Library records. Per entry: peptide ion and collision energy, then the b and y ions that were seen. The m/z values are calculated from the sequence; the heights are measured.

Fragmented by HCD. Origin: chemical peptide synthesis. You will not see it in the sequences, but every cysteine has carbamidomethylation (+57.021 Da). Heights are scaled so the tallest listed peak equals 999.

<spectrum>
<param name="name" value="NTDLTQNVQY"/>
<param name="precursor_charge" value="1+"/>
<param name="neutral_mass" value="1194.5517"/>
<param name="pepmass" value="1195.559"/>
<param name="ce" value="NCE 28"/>
<masses>216.098 310.140 331.125 444.209 545.257 651.310 673.315 787.358 886.427 1014.485</masses>
<heights>200 160 320 340 290 120 280 420 999 110</heights>
<annotation>"b2" "y2" "b3" "b4" "b5" "y5" "b6" "b7" "b8" "b9"</annotation>
</spectrum>

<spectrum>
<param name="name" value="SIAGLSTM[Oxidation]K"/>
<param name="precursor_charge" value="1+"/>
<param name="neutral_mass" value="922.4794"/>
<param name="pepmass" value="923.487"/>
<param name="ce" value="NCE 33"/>
<masses>147.113 201.123 272.160 294.148 329.182 395.196 442.266 482.228 529.298 595.312 652.333 723.371</masses>
<heights>200 312 150 687 949 712 412 999 125 187 362 475</heights>
<annotation>"y1" "b2" "b3" "y2" "b4" "y3" "b5" "y4" "b6" "y5" "y6" "y7"</annotation>
</spectrum>

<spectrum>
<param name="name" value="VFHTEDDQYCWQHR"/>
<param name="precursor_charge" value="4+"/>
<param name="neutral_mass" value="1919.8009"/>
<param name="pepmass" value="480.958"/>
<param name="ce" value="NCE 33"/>
<masses>156.593 175.119 220.622 243.129 312.178 313.662 365.164 384.203 393.677 422.677 440.236 475.208 485.251 486.707 539.238 558.895 596.751 607.918 614.293 626.316 654.265 718.786 729.320 769.310 786.346 844.347 949.410 972.406 1077.468 1135.469 1307.522</masses>
<heights>50 609 10 40 689 90 60 200 450 100 779 360 60 20 50 90 60 40 50 999 80 30 90 250 589 90 180 50 20 20 20</heights>
<annotation>"y2(2+)" "y1" "y3(2+)" "b4(2+)" "y2" "y4(2+)" "b6(2+)" "b3" "y5(2+)" "b7(2+)" "y3" "y6(2+)" "b4" "b8(2+)" "y7(2+)" "y12(3+)" "y8(2+)" "y13(3+)" "b5" "y4" "y9(2+)" "y10(2+)" "b6" "y11(2+)" "y5" "b7" "y6" "b8" "y7" "b9" "y9"</annotation>
</spectrum>

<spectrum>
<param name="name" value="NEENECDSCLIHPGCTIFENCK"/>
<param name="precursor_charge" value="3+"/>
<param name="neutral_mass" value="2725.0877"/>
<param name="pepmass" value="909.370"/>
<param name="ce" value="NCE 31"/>
<masses>147.113 244.093 307.143 373.135 421.186 487.178 550.229 613.271 616.221 681.800 697.297 794.884 810.381 874.899 918.416 975.929 1015.406 1055.944 1071.460 1120.466 1128.481 1177.487 1225.534 1242.008 1362.593 1475.677 1588.761</masses>
<heights>70 699 200 340 260 90 150 190 90 200 300 100 80 120 240 230 70 220 50 130 160 150 999 70 200 60 30</heights>
<annotation>"y1" "b2" "y2" "b3" "y3" "b4" "y4" "y10(2+)" "b5" "y11(2+)" "y5" "y13(2+)" "y6" "y14(2+)" "y15(2+)" "y16(2+)" "b17(2+)" "y17(2+)" "y8" "y18(2+)" "y9" "y19(2+)" "y10" "y20(2+)" "y11" "y12" "y13"</annotation>
</spectrum>

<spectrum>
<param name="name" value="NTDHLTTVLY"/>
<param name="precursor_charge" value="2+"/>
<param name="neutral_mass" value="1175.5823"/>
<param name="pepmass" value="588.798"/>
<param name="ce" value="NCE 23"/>
<masses>182.081 295.165 392.185 394.234 441.719 498.261 581.268 682.315 783.363 882.432 961.499 995.516</masses>
<heights>659 529 10 20 160 130 50 60 160 999 10 709</heights>
<annotation>"y1" "y2" "b7(2+)" "y3" "b8(2+)" "b9(2+)" "b5" "b6" "b7" "b8" "y8" "b9"</annotation>
</spectrum>

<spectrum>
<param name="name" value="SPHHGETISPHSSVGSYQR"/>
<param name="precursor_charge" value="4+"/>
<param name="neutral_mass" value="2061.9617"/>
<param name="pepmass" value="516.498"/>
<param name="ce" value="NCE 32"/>
<masses>175.119 185.092 230.109 233.624 258.619 277.140 303.178 322.151 323.141 373.664 394.188 423.199 430.206 452.209 459.210 466.241 473.723 510.746 522.249 533.250 553.273 559.273 581.280 590.778 602.789 610.294 626.966 634.294 645.274 659.331 677.810 709.363 709.855 746.322 755.855 796.395 802.887 859.406 871.416 883.427 946.438 1020.486 1117.538 1204.571</masses>
<heights>120 190 60 70 30 30 230 100 230 150 150 130 140 70 70 230 210 529 110 30 260 360 110 90 300 999 230 70 110 200 20 280 150 160 30 480 90 30 70 639 60 80 60 30</heights>
<annotation>"y1" "b2" "b4(2+)" "y3(2+)" "b5(2+)" "y4(2+)" "y2" "b3" "b6(2+)" "b7(2+)" "b11(3+)" "b12(3+)" "b8(2+)" "b13(3+)" "b4" "y3" "b9(2+)" "y9(2+)" "b10(2+)" "b16(3+)" "y4" "y10(2+)" "y16(3+)" "b11(2+)" "y11(2+)" "y5" "y17(3+)" "b12(2+)" "b6" "y12(2+)" "b13(2+)" "y6" "y13(2+)" "b7" "b15(2+)" "y7" "y15(2+)" "b8" "y16(2+)" "y8" "b9" "y9" "y10" "y11"</annotation>
</spectrum>

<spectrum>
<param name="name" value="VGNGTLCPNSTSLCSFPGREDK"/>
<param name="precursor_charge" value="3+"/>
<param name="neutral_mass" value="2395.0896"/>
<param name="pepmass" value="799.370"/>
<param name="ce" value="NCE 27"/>
<masses>147.113 157.097 262.140 271.140 328.162 351.182 429.209 648.306 701.358 742.346 799.377 847.894 927.909 935.458 984.451 1034.975 1063.486 1095.489 1149.018 1295.605 1483.685</masses>
<heights>50 30 20 30 20 30 20 30 150 40 999 559 430 40 180 80 100 70 50 40 20</heights>
<annotation>"y1" "b2" "y2" "b3" "b4" "y6(2+)" "b5" "y11(2+)" "y6" "y13(2+)" "b8" "y15(2+)" "y16(2+)" "y8" "y17(2+)" "y18(2+)" "y19(2+)" "y9" "y21(2+)" "y11" "y13"</annotation>
</spectrum>